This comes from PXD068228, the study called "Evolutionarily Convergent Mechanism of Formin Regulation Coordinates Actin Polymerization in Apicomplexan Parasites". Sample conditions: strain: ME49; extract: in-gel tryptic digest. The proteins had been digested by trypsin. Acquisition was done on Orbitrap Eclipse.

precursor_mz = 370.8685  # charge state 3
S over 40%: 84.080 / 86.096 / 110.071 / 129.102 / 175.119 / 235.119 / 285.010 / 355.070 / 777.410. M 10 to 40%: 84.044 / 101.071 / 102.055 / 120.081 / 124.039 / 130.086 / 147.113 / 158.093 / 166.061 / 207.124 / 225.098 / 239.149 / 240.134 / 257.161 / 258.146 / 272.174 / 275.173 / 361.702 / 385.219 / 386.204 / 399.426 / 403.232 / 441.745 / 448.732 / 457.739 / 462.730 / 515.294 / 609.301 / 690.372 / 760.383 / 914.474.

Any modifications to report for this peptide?
None to report.

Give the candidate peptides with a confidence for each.
  VPHSSSLQQK 99%

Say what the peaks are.
| m/z | ion |
|---|---|
| 147.113 | y1 |
| 275.173 | y2 |
| 403.232 | y3 |
| 690.372 | y6 |
| 777.410 | y7 |
| 914.474 | y8 |
| 457.739 | y8 2+ |
| 129.102 | y1-H2O |
| 130.086 | y1-NH3 |
| 257.161 | y2-H2O |
| 258.146 | y2-NH3 |
| 385.219 | y3-H2O |
| 386.204 | y3-NH3 |
| 760.383 | y7-NH3 |
| 448.732 | y8-H2O 2+ |
| 609.301 | internal PHSSSL |
| 84.044 | Imm-Q-NH3 |
| 84.080 | Imm-K-NH3 |
| 86.096 | Imm-L/I |
| 101.071 | Imm-Q |
| 110.071 | Imm-H |